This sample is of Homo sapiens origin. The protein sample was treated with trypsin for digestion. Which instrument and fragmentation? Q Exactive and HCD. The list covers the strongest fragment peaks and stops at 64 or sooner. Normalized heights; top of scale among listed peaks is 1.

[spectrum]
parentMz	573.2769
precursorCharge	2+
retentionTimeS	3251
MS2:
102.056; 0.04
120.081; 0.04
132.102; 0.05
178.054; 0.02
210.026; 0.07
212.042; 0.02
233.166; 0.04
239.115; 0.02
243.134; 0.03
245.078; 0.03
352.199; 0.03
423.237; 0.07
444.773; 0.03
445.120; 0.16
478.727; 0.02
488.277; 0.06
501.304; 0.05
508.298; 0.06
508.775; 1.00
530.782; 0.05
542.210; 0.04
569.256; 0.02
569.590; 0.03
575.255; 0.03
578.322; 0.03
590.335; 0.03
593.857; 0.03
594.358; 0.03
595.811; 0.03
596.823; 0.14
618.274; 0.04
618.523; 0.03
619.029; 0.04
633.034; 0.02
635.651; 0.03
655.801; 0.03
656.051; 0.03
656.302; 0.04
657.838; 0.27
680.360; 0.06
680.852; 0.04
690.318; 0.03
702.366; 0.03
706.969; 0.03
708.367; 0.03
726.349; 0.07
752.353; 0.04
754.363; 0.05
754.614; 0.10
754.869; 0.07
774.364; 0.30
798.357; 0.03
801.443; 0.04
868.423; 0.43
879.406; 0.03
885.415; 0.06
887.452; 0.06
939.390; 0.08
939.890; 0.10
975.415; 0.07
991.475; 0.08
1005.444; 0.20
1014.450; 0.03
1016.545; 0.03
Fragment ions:
  102.06 imm E
  132.10 y1
  239.12 b2
  243.13 y2-H2O
  352.20 b3
  423.24 b4
  885.42 b8
  1014.45 b9
Sequences that fit:
  THLAPYSDEL, moderate, 70%
  something unlisted, very low, 30%
Measured neutral mass: 1144.539 Da